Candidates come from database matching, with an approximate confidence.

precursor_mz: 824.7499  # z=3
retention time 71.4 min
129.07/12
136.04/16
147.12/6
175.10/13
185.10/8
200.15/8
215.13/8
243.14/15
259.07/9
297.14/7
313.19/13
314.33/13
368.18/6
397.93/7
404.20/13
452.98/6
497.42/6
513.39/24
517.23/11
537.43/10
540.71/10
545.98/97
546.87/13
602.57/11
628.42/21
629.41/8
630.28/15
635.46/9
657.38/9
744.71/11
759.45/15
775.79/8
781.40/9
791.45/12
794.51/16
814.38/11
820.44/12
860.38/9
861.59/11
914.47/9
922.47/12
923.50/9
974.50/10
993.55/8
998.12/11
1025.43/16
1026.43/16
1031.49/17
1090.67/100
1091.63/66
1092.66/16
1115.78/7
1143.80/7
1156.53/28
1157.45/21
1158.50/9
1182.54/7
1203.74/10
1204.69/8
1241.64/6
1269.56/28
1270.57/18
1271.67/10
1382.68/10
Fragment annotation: 175.10 y1+; 657.38 y5+; 794.51 y6+; 397.93 y6++; 922.47 y7+; 993.55 y8+; 497.42 y8++; 1090.67 y9+; 545.98 y9++; 1203.74 y10+; 602.57 y10++; 1115.78 y20++; 243.14 b2+; 314.33 b3+; 313.19 b6++; 1156.53 b11+; 1269.56 b12+; 635.46 b12++; 1382.68 b13+; 775.79 b15++; 297.14 b3-NH3+; 368.18 b4-NH3+; 791.45 b8-H2O+; 215.13 a2+; 923.50 y7+ 13C; 1091.63 y9+ 13C; 1157.45 b11+ 13C; 1204.69 y10+ 13C; 1270.57 b12+ 13C
Hits:
1. IEAAHCLACD[-18.0106]M[+15.9949]LIPAQHQLLQR	favoured, 75%
Precursor neutral mass: 2471.228 Da

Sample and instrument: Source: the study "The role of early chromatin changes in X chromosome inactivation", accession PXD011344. Organism: Mus musculus. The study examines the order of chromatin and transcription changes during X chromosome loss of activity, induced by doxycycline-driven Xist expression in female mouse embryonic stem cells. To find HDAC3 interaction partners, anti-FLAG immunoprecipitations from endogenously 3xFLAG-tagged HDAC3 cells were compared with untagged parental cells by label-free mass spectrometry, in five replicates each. Proteins were proteolysed with trypsin. MS/MS on Orbitrap Fusion, fragmentation by HCD. Fragments were measured at unit resolution, so match them within 0.5 m/z.